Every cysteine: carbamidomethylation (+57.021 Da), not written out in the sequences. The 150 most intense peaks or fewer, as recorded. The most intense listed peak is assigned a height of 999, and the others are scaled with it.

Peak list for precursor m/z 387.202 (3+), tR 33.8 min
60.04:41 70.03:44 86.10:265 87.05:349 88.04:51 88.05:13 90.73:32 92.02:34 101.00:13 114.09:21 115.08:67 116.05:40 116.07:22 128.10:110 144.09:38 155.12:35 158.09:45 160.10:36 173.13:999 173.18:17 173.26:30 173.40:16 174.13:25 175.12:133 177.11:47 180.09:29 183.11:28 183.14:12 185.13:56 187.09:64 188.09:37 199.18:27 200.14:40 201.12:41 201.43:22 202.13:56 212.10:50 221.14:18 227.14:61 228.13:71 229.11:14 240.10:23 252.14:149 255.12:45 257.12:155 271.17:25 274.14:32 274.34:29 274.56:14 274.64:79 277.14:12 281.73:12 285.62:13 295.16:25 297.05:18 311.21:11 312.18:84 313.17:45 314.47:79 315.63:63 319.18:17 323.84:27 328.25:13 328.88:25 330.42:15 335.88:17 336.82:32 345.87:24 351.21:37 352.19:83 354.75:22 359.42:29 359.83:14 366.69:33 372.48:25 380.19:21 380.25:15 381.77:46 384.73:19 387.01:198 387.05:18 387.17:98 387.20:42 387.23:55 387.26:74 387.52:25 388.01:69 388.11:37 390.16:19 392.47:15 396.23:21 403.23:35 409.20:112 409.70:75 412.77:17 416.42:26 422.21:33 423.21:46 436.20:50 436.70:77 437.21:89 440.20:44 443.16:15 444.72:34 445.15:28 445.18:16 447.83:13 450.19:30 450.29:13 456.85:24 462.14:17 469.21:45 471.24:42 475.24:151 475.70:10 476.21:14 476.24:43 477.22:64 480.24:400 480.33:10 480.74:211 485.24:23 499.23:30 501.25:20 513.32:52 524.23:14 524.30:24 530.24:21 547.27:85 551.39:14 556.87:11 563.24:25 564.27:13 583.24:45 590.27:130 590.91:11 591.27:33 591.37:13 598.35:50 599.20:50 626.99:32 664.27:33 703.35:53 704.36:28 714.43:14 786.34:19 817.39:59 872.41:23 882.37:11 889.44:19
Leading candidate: SIAANIDYHR
Estimated probability: 99%
Close rivals: none
PTMs: none
Formula: C50H78N16O16
Theoretical neutral mass: 1158.5782 Da
Neutral mass: 1158.584 Da
Residues the ladder does not order: S1-I2
Interpreted peaks:
173.13	a2
480.24	y8(2+)
87.05	imm. N
86.10	imm. L/I
480.74	y8(2+) isotope
257.12	internal AAN
475.24	y3
175.12	y1
590.27	y4
409.20	y6(2+)
312.18	y2
409.70	y6(2+) isotope
817.39	y6
185.13	internal IA
703.35	y5
436.20	y7-NH3(2+)
158.09	y1-NH3
440.20	b5-NH3
476.24	y3 isotope
387.20	p(3+)
471.24	y8-H2O(2+)
201.12	b2
444.72	y7(2+)
591.27	y4 isotope
704.36	y5 isotope
183.11	b2-H2O
295.16	y2-NH3

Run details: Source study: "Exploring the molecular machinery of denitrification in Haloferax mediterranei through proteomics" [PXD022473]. The sample derives from Haloferax mediterranei ATCC 33500. Sample details: strain: R-4 (ATCC 33500); material: membrane fraction (detergent micelles); genotype: wild type; treatment: anaerobic with 50 mM nitrate (denitrifying); time: 6 days anaerobic incubation; medium: 20% salt water with 0.5% yeast extract; extract: Triton X-100 solubilised membrane proteins; method: reversed-phase peptide LC, positive ESI QTOF, Auto MS/MS. The peptides result from digestion with trypsin. The spectra were recorded with CID fragmentation.